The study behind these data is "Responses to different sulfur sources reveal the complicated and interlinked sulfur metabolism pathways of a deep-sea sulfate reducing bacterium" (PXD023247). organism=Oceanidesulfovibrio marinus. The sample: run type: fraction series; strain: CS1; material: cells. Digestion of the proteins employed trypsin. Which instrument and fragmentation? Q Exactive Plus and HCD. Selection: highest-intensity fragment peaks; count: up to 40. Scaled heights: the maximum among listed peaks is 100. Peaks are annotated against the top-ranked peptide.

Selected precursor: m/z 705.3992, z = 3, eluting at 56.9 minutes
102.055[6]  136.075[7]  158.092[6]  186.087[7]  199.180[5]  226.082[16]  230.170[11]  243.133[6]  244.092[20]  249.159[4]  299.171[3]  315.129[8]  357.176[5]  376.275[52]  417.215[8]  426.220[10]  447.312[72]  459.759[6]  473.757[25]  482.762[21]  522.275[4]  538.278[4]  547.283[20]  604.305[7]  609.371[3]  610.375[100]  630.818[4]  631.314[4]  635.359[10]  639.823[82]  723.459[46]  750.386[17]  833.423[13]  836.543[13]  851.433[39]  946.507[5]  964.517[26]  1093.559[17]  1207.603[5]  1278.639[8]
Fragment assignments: 102.055: E immonium, 136.075: Y immonium, 158.092: internal NA-CO, 186.087: internal NA, 226.082: internal EN-H2O, 230.170: intact tag, 243.133: internal IE, 244.092: internal EN, 299.171: internal NAL, 315.129: internal ENA, 357.176: internal IEN, 376.275: y1, 447.312: y2, 522.275: b2, 610.375: y3, 635.359: b3, 723.459: y4, 750.386: b4, 833.423: b5-H2O, 836.543: y5, 851.433: b5, 946.507: b6-H2O, 964.517: b6, 1093.559: b7, 1207.603: b8, 1278.639: b9
Hits:
#1 (+229.16)-EYIDTIENALLYAK(+229.16) 99%
PTMs: a TMT 6/10/11-plex tag on the N-terminus and a TMT 6/10/11-plex tag on K14
Elemental formula: C92[13C]8H158N18[15N]2O29
Precursor mass error: +2.1 ppm
Bonds covered: 12 of 13
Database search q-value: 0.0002
From protein: Class I SAM-dependent methyltransferase (E8L03_13100, A0ABX6NHS8)
Residues: 21-34
Organism: Oceanidesulfovibrio marinus